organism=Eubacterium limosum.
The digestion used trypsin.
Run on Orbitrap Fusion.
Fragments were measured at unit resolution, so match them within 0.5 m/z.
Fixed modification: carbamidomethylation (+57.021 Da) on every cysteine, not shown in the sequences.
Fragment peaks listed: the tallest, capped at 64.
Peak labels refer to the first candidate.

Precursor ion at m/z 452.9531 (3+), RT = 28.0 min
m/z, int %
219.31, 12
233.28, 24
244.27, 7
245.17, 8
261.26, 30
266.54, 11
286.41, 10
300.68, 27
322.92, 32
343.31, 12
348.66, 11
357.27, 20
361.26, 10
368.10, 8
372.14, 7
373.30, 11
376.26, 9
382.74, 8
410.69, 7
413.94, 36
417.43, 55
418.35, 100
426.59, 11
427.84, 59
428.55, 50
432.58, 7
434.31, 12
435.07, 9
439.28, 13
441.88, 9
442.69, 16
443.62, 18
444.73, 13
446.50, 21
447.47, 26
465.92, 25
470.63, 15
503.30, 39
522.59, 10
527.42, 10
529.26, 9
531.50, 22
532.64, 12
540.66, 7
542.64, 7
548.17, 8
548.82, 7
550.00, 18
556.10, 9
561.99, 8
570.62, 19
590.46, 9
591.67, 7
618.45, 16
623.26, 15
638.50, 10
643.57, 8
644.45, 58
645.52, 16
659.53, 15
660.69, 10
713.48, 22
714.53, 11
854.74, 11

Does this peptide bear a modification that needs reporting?
No, none to report.

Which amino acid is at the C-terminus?
K (lysine).

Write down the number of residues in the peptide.
Peptide length = 13 residues.

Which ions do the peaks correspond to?
418.35 y4, 531.50 y5, 644.45 y6, 322.92 y6++, 854.74 y8, 427.84 y8++, 503.30 b5, 300.68 b6++, 713.48 b7, 357.27 b7++, 413.94 b8++, 470.63 b9++, 570.62 b11++, 376.26 a4, 645.52 y6 isotope, 714.53 b7 isotope

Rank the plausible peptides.
KSSTVPIIIISAK, high

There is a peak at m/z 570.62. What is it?
The peak at m/z 570.62 is assigned to b11++, which represents the first 11 residues (KSSTVPIIIIS), charge 2+.

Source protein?
Stage 0 sporulation protein A homolog (B2M23_10860, A0AAC9QUX3), residues 71 to 83.

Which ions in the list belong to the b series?
b5, b6, b7, b8, b9 and b11.

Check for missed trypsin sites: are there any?
Missed sites: 1, after K1.